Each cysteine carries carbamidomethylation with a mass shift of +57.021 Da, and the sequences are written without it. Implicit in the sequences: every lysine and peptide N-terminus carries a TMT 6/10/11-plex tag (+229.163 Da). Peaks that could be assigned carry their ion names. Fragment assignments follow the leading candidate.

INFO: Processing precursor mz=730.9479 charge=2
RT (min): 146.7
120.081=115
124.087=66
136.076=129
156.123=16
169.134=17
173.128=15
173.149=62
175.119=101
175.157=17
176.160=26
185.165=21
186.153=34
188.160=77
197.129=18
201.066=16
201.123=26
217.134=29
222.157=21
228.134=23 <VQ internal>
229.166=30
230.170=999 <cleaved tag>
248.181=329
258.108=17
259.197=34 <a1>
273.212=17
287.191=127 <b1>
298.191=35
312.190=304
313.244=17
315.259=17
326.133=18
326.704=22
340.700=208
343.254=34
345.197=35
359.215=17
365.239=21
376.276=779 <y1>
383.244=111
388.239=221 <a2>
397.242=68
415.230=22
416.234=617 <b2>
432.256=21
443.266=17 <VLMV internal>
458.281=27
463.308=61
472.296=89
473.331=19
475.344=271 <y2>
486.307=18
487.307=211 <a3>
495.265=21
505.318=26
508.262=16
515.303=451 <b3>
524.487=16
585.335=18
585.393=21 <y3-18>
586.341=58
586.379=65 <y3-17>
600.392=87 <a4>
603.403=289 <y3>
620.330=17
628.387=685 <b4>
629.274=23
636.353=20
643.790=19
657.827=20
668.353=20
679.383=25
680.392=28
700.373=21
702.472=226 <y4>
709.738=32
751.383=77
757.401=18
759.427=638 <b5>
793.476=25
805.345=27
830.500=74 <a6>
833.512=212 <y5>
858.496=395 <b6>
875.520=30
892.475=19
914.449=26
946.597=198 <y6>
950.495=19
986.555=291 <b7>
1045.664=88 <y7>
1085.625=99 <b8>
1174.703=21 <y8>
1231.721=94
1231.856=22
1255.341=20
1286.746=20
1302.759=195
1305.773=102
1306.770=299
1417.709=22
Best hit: GEVLMVQVK - 99%
PTMs: only the fixed ones
Formula: C60[13C]8H119N13[15N]2O17S
Calculated mass: 1459.8838 Da
Mass error: -1.8 ppm
Intensity explained: 66%
Bonds covered: 8 of 8
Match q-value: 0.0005

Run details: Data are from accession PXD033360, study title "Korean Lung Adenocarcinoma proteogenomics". Species of origin: Homo sapiens. The sample: material: lung tissue; clinical group: never-smoker lung adenocarcinoma without EGFR or ALK alteration; extract: tryptic peptides, high-pH reversed-phase fraction, global proteome; fraction: 11. The digest was prepared with trypsin. Tandem mass spectra were obtained on Q Exactive by means of HCD fragmentation.